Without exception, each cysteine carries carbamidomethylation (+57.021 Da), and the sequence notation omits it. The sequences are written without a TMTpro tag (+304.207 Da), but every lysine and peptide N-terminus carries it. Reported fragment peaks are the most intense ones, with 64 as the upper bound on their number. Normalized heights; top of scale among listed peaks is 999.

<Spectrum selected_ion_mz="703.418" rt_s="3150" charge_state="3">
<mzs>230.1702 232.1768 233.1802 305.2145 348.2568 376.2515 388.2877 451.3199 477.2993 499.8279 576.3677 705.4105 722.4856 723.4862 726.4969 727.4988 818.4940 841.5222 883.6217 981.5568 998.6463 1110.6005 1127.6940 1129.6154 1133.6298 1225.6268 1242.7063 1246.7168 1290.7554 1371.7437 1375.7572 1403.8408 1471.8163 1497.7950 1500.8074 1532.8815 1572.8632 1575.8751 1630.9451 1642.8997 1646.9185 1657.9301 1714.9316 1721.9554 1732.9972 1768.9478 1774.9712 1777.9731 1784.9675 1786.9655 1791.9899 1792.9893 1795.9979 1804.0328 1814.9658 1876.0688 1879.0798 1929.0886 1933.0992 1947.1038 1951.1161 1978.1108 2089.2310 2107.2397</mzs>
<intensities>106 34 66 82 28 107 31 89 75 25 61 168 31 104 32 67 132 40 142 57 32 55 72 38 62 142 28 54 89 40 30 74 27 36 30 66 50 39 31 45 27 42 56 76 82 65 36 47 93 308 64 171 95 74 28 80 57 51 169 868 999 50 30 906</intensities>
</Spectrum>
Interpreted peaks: {"451.3199": "y1 +K", "883.6217": "y2 +K", "998.6463": "y3 +D", "499.8279": "y3++", "1127.6940": "y4 +E", "1290.7554": "y5 +Y", "1403.8408": "y6 +L", "1532.8815": "y7 +E", "1732.9972": "y9 +TV", "376.2515": "b1 +A", "477.2993": "b2 +T", "576.3677": "b3 +V", "705.4105": "b4 +E", "818.4940": "b5 +L", "981.5568": "b6 +Y", "1110.6005": "b7 +E", "1225.6268": "b8 +D", "1657.9301": "b9 +K", "348.2568": "a1", "305.2145": "cleaved tag"}
Matches:
* ATVELYEDKK, 99%
Elemental formula: C77[13C]21H161N15[15N]6O28; Bonds covered: 9 of 9; Species: Rattus norvegicus; Measured neutral mass: 2107.232 Da; Order taken from the database: none

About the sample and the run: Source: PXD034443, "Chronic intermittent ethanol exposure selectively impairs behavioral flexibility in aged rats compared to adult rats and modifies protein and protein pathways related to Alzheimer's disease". Sample organism: Rattus norvegicus. Sample conditions: material: hippocampus; time: aged (70 weeks old at start); tmt mix: ethanol gavage and water gavage rats; fraction: 3. Proteolysis was carried out with trypsin. Data acquired on Q Exactive HF.